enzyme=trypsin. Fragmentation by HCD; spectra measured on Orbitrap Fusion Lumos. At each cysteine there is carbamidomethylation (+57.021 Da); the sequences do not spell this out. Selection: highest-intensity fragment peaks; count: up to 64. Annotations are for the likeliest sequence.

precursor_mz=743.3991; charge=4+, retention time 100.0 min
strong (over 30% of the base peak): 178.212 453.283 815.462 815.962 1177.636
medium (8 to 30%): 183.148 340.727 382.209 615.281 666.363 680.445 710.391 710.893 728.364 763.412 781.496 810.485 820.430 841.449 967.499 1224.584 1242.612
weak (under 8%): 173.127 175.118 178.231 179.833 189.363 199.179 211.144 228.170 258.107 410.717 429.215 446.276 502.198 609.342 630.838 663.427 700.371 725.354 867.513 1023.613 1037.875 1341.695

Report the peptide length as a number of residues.
Its length is 26 residues.

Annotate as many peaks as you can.
mz,ion
175.118,y1+
446.276,y4+
609.342,y5+
666.363,y6+
763.412,y7+
382.209,y7++
820.430,y8+
410.717,y8++
967.499,y9+
1177.636,y11+
710.391,y12++
815.462,y14++
615.281,b5+
728.364,b6+
841.449,b7+
1242.612,b11+
1341.695,b12+
1224.584,b11-H2O+
700.371,a6+
183.148,internal-PL-CO
211.144,internal-PL
258.107,internal-QE
429.215,internal-WEL
453.283,internal-PLK[GG]
502.198,internal-GEWE
810.485,internal-PLK[GG]PLF
710.893,y12++ M+1
815.962,y14++ M+1

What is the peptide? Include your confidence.
* IGEWELIQESGVPLK[GG]PLFGPGYTGIR: 0.99